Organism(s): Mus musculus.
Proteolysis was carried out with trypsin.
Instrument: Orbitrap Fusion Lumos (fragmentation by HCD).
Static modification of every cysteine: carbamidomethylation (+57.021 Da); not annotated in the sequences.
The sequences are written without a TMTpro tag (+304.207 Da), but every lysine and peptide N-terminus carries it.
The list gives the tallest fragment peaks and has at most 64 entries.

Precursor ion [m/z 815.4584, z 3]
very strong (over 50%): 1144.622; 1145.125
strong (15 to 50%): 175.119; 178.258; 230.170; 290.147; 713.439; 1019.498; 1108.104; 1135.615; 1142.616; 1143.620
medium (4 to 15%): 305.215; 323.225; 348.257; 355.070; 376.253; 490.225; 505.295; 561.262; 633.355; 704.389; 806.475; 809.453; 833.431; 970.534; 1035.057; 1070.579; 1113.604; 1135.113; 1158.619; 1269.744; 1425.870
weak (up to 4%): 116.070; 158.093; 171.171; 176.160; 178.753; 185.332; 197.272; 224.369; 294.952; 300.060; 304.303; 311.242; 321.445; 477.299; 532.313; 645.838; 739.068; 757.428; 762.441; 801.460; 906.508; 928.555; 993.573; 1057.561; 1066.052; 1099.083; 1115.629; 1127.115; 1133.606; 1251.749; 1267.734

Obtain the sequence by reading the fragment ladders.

Precursor: m/z 815.4584; charge: 3+; neutral mass: 2443.353 Da.

The y-ion series, read from the C-terminus, with a start of 19.018 (water plus a proton):
y1 175.119: +156.101 = R
y2 290.147: +115.028 = D
y4 490.225: +200.078 = a gap that fits A + E (order open)
y5 561.262: +71.037 = A
y6 993.573: +432.311 = K(+304.21)
y7 1425.870: +432.297 = K(+304.21)
From the final y ion to the full peptide (MH+): 1018.49 = a gap (residues unknown)

b series (read from the N-terminus; start 1.007, a proton):
b1 376.253: +375.246 = A with the terminal +304.21
b2 505.295: +129.042 = E
b3 633.355: +128.060 = Q
b4 704.389: +71.034 = A
b5 833.431: +129.042 = E
b 1019.498: +186.067 = a gap that fits W, or A + D, or E + G (order open)

Putting the steps together: AEQAE<gap 186.067>KKA<gap 200.078>DR. This is not a full sequence.

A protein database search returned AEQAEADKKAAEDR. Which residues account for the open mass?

186.067 Da is AD, whose residues add up to 186.064.
200.078 Da is AE, whose residues add up to 200.080.
The peptide's calculated mass is 2443.349 Da.

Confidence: secure, 99%
Interpreted peaks: {"158.09": "y(1)-NH3", "175.12": "y(1)", "290.15": "y(2)", "305.22": "cleaved tag", "348.26": "a(1)", "376.25": "b(1)", "477.30": "a(2)", "490.23": "y(4)", "505.30": "b(2)", "561.26": "y(5)", "633.36": "b(3)", "704.39": "b(4)", "713.44": "y(7)^2", "762.44": "y(8)-NH3^2", "806.48": "y(9)^2", "809.45": "p-H2O^3", "833.43": "b(5)", "906.51": "y(11)^2", "970.53": "y(12)^2", "993.57": "y(6)", "1019.50": "b(7)", "1035.06": "y(13)^2", "1127.12": "b(13)-NH3^2", "1135.62": "b(13)^2", "1425.87": "y(7)"}